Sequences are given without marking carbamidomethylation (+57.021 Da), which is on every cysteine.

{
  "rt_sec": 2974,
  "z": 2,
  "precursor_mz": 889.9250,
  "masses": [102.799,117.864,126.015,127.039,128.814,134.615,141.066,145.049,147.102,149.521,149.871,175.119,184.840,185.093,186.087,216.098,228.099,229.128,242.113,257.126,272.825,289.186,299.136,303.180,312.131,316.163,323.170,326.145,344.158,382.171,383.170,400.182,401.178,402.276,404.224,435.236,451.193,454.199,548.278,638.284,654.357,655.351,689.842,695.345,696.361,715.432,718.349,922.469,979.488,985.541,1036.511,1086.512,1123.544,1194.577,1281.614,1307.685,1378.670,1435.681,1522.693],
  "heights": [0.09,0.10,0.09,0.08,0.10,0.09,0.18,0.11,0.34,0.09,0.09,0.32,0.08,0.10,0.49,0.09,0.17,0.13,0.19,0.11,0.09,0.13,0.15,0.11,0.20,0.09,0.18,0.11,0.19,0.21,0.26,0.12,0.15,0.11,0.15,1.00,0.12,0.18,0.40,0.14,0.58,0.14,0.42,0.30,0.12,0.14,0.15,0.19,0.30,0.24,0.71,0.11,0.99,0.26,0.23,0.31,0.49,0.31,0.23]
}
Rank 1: GGAASGPSASGGGGLFGSTQR [99%]
Formula: C72H115N25O28
Theoretical neutral mass: 1777.8343 Da
Bond coverage: 15 of 20
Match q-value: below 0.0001
Order not fixed by the main ion series: G1-A3, G13-L15, G17-S18
Assigned peaks: 175.119 = y1 | 185.093 = PS internal | 186.087 = b3 | 216.098 = ASG internal | 229.128 = a4 | 242.113 = SGP internal | 257.126 = b4 | 303.180 = y2 | 316.163 = a5 | 326.145 = b5-H2O | 344.158 = b5 | 383.170 = b6-H2O | 400.182 = PSASG internal | 401.178 = b6 | 404.224 = y3 | 548.278 = y5 | 638.284 = b9-H2O | 689.842 = y15++ | 695.345 = y6 | 718.349 = y16++ | 922.469 = y9 | 979.488 = y10 | 1036.511 = y11 | 1123.544 = y12 | 1194.577 = y13 | 1281.614 = y14 | 1378.670 = y15 | 1435.681 = y16

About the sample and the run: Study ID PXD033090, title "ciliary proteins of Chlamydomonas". Sample source (organism): Chlamydomonas reinhardtii. Recorded for this sample: strain: 21gr (CC-1690, mt+); genotype: wild type; material: cilia. Protease for the digest: trypsin. Spectra were recorded on Q Exactive HF using HCD fragmentation.